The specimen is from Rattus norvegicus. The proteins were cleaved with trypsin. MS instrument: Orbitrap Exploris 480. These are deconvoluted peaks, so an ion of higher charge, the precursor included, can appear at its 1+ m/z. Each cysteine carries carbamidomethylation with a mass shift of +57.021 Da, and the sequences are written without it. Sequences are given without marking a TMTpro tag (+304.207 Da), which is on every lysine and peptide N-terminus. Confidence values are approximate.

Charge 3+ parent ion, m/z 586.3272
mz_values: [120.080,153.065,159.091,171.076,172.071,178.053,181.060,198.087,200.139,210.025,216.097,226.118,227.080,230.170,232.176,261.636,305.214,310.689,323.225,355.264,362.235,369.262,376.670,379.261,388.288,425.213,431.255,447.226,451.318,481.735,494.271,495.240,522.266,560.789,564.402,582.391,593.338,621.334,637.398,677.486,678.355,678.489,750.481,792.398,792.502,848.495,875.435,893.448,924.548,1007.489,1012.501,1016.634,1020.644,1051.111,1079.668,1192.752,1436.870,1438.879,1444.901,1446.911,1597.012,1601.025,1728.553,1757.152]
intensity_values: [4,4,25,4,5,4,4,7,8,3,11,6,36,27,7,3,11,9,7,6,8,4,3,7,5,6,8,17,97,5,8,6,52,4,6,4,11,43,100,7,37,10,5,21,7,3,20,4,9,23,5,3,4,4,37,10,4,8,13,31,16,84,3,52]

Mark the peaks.
451.318 is y1; 637.398 is y2; 750.481 is y3; 362.235 is b1; 522.266 is b2; 621.334 is b3; 678.355 is b4; 792.398 is b5; 893.448 is b6; 1007.489 is b7; 310.689 is y2-NH3^2; 875.435 is b6-H2O; 494.271 is a2; 593.338 is a3; 172.071 is internal GN; 198.087 is internal NT-H2O; 216.097 is internal NT; 159.091 is imm(W); 305.214 is cleaved tag

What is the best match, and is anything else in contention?
GCVGNTNIWK
Conf.: 0.99

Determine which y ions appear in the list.
y1, y2 and y3.